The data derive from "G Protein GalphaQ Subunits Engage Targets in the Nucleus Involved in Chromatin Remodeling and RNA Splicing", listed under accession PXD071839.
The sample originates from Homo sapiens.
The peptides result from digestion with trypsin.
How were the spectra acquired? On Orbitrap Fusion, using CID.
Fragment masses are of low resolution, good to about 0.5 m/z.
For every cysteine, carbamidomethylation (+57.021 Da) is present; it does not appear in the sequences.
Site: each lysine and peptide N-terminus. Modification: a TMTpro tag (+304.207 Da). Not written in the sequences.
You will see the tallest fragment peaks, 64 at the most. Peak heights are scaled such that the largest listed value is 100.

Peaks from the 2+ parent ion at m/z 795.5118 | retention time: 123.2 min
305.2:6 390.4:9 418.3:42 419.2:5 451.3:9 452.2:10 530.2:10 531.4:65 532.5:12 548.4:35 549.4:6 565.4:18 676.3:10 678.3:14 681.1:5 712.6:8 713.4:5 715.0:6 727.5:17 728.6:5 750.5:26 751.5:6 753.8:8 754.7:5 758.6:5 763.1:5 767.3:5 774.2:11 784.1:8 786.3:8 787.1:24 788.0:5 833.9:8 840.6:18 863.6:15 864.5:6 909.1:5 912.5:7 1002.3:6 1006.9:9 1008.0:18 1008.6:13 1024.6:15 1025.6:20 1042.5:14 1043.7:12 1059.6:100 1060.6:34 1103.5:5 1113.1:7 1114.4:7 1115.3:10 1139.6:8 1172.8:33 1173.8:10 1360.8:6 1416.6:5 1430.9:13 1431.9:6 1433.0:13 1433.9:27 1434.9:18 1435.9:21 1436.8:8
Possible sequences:
- IIPVIGQGGK | confident
Formula: C61[13C]14H130N14[15N]4O18 | Precursor error: -4.5 ppm | Explained intensity: 57% | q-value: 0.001 | Source protein: High affinity cAMP-specific and IBMX-insensitive 3',5'-cyclic phosphodiesterase 8A (PDE8A, O60658)
Peak assignments:
m/z 390.4: a1
m/z 418.3: b1
m/z 419.2: b1 M+1
m/z 451.3: y1
m/z 531.4: b2
m/z 532.5: b2 M+1
m/z 548.4: y3-NH3
m/z 549.4: y3-NH3 M+1
m/z 565.4: y3
m/z 676.3: y4-NH3
m/z 727.5: b4
m/z 728.6: b4 M+1
m/z 750.5: y5
m/z 751.5: y5 M+1
m/z 840.6: b5
m/z 863.6: y6
m/z 864.5: y6 M+1
m/z 1008.6: b7-NH3
m/z 1025.6: b7
m/z 1059.6: y8
m/z 1060.6: y8 M+1
m/z 1139.6: b9
m/z 1172.8: y9
m/z 1173.8: y9 M+1